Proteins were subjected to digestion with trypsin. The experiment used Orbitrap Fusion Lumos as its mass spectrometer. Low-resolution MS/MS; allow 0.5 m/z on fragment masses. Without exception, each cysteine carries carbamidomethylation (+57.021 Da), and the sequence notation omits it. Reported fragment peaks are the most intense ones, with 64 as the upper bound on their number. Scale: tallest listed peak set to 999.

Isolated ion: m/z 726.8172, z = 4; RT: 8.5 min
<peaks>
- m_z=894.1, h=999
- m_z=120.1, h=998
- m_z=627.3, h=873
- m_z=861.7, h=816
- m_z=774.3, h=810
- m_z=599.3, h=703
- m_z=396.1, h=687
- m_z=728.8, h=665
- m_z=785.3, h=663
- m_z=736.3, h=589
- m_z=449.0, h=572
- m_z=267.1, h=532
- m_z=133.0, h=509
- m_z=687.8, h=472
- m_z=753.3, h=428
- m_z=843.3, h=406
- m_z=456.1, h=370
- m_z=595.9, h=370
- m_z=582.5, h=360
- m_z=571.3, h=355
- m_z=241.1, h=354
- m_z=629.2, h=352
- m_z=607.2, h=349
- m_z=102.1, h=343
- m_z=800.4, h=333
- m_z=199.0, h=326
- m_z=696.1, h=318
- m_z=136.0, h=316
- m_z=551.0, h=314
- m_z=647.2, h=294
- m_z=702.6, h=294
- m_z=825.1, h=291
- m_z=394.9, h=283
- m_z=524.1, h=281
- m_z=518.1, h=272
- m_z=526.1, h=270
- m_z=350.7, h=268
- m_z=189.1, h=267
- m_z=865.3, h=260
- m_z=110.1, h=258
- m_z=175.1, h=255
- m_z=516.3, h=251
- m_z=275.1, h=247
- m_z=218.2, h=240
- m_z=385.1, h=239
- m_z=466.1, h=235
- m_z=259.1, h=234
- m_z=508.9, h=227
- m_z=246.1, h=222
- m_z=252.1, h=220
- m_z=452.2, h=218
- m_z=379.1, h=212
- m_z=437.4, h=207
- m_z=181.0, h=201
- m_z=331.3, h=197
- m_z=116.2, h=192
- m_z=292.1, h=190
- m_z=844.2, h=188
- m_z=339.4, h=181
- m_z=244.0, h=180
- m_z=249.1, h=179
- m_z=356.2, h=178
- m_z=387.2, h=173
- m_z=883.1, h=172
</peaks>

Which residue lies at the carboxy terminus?
The residue is arginine (R).

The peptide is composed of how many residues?
The peptide is 23 residues long.

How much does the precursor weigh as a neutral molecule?
2903.240 Da. Working: subtract the proton mass 1.00728 from the m/z, then multiply by 4.

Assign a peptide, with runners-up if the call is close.
1. EHEACFSEEGCLYQLNHHM(+15.99)EVLR [very high]

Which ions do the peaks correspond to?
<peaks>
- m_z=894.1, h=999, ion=n/a
- m_z=120.1, h=998, ion=immonium F
- m_z=627.3, h=873, ion=b5
- m_z=861.7, h=816, ion=n/a
- m_z=774.3, h=810, ion=b6
- m_z=599.3, h=703, ion=n/a
- m_z=396.1, h=687, ion=b3
- m_z=728.8, h=665, ion=y11^2+
- m_z=785.3, h=663, ion=y12^2+
- m_z=736.3, h=589, ion=n/a
- m_z=449.0, h=572, ion=n/a
- m_z=267.1, h=532, ion=b2
- m_z=133.0, h=509, ion=n/a
- m_z=687.8, h=472, ion=n/a
- m_z=753.3, h=428, ion=n/a
- m_z=843.3, h=406, ion=b7-18
- m_z=456.1, h=370, ion=n/a
- m_z=595.9, h=370, ion=n/a
- m_z=582.5, h=360, ion=n/a
- m_z=571.3, h=355, ion=n/a
- m_z=241.1, h=354, ion=n/a
- m_z=629.2, h=352, ion=n/a
- m_z=607.2, h=349, ion=n/a
- m_z=102.1, h=343, ion=a1
- m_z=800.4, h=333, ion=y6
- m_z=199.0, h=326, ion=n/a
- m_z=696.1, h=318, ion=n/a
- m_z=136.0, h=316, ion=immonium Y
- m_z=551.0, h=314, ion=n/a
- m_z=647.2, h=294, ion=n/a
- m_z=702.6, h=294, ion=b17^3+
- m_z=825.1, h=291, ion=n/a
- m_z=394.9, h=283, ion=n/a
- m_z=524.1, h=281, ion=n/a
- m_z=518.1, h=272, ion=n/a
- m_z=526.1, h=270, ion=n/a
- m_z=350.7, h=268, ion=n/a
- m_z=189.1, h=267, ion=n/a
- m_z=865.3, h=260, ion=n/a
- m_z=110.1, h=258, ion=immonium H
- m_z=175.1, h=255, ion=y1
- m_z=516.3, h=251, ion=y4
- m_z=275.1, h=247, ion=n/a
- m_z=218.2, h=240, ion=n/a
- m_z=385.1, h=239, ion=n/a
- m_z=466.1, h=235, ion=n/a
- m_z=259.1, h=234, ion=n/a
- m_z=508.9, h=227, ion=n/a
- m_z=246.1, h=222, ion=n/a
- m_z=252.1, h=220, ion=n/a
- m_z=452.2, h=218, ion=n/a
- m_z=379.1, h=212, ion=n/a
- m_z=437.4, h=207, ion=n/a
- m_z=181.0, h=201, ion=n/a
- m_z=331.3, h=197, ion=n/a
- m_z=116.2, h=192, ion=n/a
- m_z=292.1, h=190, ion=n/a
- m_z=844.2, h=188, ion=b7-18 isotope
- m_z=339.4, h=181, ion=n/a
- m_z=244.0, h=180, ion=n/a
- m_z=249.1, h=179, ion=b2-18
- m_z=356.2, h=178, ion=n/a
- m_z=387.2, h=173, ion=y3
- m_z=883.1, h=172, ion=n/a
</peaks>

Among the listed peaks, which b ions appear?
b2, b3, b5, b6 and b17.